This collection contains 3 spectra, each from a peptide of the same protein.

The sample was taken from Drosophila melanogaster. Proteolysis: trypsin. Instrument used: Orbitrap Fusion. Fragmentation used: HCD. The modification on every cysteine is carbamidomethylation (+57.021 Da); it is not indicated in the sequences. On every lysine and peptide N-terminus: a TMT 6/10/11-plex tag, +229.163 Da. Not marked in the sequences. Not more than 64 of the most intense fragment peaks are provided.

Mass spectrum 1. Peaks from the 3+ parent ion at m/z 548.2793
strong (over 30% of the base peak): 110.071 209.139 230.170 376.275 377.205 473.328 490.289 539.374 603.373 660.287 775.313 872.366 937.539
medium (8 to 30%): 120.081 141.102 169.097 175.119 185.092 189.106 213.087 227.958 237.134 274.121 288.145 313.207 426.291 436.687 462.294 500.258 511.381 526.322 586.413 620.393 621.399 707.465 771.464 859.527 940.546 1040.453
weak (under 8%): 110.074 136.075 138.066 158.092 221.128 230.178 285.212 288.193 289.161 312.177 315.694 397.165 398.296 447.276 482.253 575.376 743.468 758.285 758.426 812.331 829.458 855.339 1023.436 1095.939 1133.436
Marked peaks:
| m/z | ion |
|---|---|
| 110.071 | imm(H) |
| 141.102 | internal-PA-CO |
| 158.092 | y1-NH3 |
| 169.097 | internal-PA |
| 175.119 | y1 |
| 185.092 | internal-PD-CO |
| 213.087 | internal-PD |
| 230.170 | whole tag |
| 312.177 | y2 |
| 377.205 | b1 |
| 426.291 | b2-CH4SO |
| 436.687 | y7^2 |
| 462.294 | a2 |
| 490.289 | b2 |
| 500.258 | y4 |
| 539.374 | b3-CH4SO |
| 575.376 | a3 |
| 603.373 | b3 |
| 660.287 | y5 |
| 707.465 | b5-CH4SO |
| 743.468 | a5 |
| 758.285 | y6-NH3 |
| 771.464 | b5 |
| 775.313 | y6 |
| 855.339 | y7-NH3 |
| 872.366 | y7 |
| 1023.436 | y9-NH3 |
| 1040.453 | y9 |
Possible sequences: {"M(+15.99)LLPAPDCSTHR": "99%"}

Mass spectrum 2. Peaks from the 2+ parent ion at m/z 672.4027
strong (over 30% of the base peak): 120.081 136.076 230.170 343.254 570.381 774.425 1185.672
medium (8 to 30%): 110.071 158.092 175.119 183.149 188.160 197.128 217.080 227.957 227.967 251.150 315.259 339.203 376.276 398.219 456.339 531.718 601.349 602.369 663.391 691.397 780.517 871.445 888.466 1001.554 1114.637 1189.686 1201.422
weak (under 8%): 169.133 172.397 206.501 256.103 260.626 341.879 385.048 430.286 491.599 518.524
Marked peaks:
| m/z | ion |
|---|---|
| 120.081 | imm(F) |
| 158.092 | y1-NH3 |
| 175.119 | y1 |
| 230.170 | whole tag |
| 315.259 | a1 |
| 339.203 | internal-PLQ |
| 343.254 | b1 |
| 456.339 | b2 |
| 570.381 | b3 |
| 663.391 | parent-H2O^2 |
| 774.425 | y6 |
| 780.517 | b5 |
| 871.445 | y7-NH3 |
| 888.466 | y7 |
| 1001.554 | y8 |
Possible sequences: {"LLNPLQFNR": "98%"}

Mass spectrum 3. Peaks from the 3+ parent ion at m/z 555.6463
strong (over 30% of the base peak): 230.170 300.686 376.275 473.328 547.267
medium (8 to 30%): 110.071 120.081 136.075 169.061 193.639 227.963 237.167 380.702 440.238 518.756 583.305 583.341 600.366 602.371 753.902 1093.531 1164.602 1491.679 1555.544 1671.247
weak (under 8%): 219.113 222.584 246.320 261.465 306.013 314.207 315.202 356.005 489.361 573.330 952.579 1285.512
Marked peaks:
| m/z | ion |
|---|---|
| 120.081 | imm(F) |
| 193.639 | b1^2 |
| 230.170 | whole tag |
| 237.167 | y2^2 |
| 300.686 | b3^2 |
| 376.275 | y1 |
| 380.702 | b4^2 |
| 473.328 | y2 |
| 518.756 | b6^2 |
| 547.267 | b7^2 |
| 583.341 | b3-NH3 |
| 600.366 | b3 |
| 1093.531 | b7 |
Possible sequences: {"RVDCFEGVPK": "99%"}

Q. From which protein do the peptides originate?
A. Serine protease ndl (ndl, P98159).